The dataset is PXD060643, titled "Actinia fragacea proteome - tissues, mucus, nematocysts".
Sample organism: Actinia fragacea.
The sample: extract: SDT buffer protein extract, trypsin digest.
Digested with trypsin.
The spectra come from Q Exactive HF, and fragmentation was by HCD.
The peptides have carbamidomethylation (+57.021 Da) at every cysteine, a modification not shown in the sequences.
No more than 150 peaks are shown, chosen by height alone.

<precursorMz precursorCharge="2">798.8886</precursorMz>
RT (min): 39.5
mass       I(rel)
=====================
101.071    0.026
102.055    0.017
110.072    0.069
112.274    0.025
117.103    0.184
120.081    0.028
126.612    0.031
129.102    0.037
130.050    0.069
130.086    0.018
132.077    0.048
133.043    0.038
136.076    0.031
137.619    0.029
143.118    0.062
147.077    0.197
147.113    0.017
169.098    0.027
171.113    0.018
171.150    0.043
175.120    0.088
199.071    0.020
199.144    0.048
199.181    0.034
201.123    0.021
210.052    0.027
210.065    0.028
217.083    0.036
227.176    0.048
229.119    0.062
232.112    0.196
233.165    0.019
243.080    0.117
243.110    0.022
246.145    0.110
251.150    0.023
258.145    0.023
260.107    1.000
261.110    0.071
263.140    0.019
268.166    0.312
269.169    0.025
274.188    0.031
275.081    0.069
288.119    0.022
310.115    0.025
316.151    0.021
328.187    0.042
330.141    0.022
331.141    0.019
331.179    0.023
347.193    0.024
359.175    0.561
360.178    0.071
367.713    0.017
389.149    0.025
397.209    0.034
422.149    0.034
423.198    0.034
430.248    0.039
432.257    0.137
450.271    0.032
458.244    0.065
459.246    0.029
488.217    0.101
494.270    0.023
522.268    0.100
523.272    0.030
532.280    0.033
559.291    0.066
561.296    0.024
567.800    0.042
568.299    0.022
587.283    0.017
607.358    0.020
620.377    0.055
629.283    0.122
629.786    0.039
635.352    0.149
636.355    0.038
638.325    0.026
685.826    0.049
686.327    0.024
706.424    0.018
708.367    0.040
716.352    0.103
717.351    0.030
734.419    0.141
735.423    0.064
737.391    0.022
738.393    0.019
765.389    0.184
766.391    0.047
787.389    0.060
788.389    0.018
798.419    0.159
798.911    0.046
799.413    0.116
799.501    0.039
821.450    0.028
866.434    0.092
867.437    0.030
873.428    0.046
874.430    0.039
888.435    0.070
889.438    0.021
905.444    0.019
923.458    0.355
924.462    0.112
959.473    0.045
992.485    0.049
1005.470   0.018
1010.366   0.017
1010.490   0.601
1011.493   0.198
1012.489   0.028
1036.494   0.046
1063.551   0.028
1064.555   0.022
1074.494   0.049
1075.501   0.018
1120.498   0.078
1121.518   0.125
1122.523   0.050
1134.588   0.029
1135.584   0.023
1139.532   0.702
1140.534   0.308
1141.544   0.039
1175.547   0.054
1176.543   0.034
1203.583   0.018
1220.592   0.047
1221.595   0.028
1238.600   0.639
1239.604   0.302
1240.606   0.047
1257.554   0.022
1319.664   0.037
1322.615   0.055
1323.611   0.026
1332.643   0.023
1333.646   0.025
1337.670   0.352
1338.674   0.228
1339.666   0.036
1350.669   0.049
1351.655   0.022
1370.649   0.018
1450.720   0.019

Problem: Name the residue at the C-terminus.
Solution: Residue: arginine (R).

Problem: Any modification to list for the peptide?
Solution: Negative.

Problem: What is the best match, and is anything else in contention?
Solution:
  VCVVESGTGFEGTVR: high, 99%

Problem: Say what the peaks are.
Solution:
immonium E: 102.055
immonium F: 120.081
immonium C(cam): 133.043
internal-VV-CO: 171.150
y1: 175.120
internal-ES-H2O: 199.071
internal-VV: 199.144
internal-TV: 201.123
internal-ES: 217.083
internal-VE: 229.119
a2: 232.112
internal-GTV: 258.145
b2: 260.107
b2 isotope: 261.110
y2: 274.188
internal-EGT: 288.119
internal-VES: 316.151
internal-VVE: 328.187
a3: 331.179
b3: 359.175
b3 isotope: 360.178
a4: 430.248
y4: 432.257
b4: 458.244
b4 isotope: 459.246
internal-CVVE: 488.217
a5: 559.291
y5: 561.296
b5: 587.283
y6: 708.367
y7: 765.389
y7 isotope: 766.391
y8: 866.434
y8 isotope: 867.437
y9-H2O: 905.444
y9: 923.458
y9 isotope: 924.462
y10-H2O: 992.485
y10: 1010.490
y10 isotope: 1011.493
y10 2nd isotope: 1012.489
y11-H2O: 1121.518
y11-H2O isotope: 1122.523
y11: 1139.532
y11 isotope: 1140.534
y11 2nd isotope: 1141.544
y12-H2O: 1220.592
y12-H2O isotope: 1221.595
y12: 1238.600
y12 isotope: 1239.604
y12 2nd isotope: 1240.606
y13-H2O: 1319.664
y13: 1337.670
y13 isotope: 1338.674

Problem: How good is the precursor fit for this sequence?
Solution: The calculated m/z comes out at 798.8880, for an error of +0.8 ppm.